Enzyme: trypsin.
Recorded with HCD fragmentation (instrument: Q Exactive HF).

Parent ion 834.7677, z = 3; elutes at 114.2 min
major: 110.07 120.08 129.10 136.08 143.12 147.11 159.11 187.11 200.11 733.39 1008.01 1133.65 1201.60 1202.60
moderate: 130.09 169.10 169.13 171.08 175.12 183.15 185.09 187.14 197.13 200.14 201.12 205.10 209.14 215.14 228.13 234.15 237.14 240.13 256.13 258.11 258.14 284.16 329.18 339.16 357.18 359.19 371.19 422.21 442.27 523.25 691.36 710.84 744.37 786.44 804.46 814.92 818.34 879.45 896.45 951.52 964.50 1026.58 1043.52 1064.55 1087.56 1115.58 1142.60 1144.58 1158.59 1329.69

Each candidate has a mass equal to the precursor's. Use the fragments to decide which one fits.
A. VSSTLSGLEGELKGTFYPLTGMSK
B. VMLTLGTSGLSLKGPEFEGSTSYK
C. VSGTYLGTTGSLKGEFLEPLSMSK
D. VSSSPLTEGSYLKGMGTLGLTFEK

Selected: A, VSSTLSGLEGELKGTFYPLTGMSK.

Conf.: 99%
Identified fragments: 120.08 imm F; 129.10 y1-H2O; 130.09 y1-NH3; 136.08 imm Y; 147.11 y1; 159.11 a2; 169.10 b2-H2O; 187.11 b2; 187.14 int TL-CO; 197.13 int TL-H2O; 201.12 int LS; 215.14 int TL; 234.15 y2; 240.13 int LSG-H2O; 256.13 b3-H2O; 258.14 int LSG; 357.18 b4-H2O; 359.19 int TLSG; 422.21 y4; 523.25 y5; 733.39 y7; 814.92 y15(2+); 879.45 y16(2+); 896.45 y8; 964.50 y18(2+); 1008.01 y19(2+); 1043.52 y9; 1064.55 y20(2+); 1144.58 y10; 1158.59 y22(2+); 1201.60 y11; 1202.60 y11+i; 1329.69 y12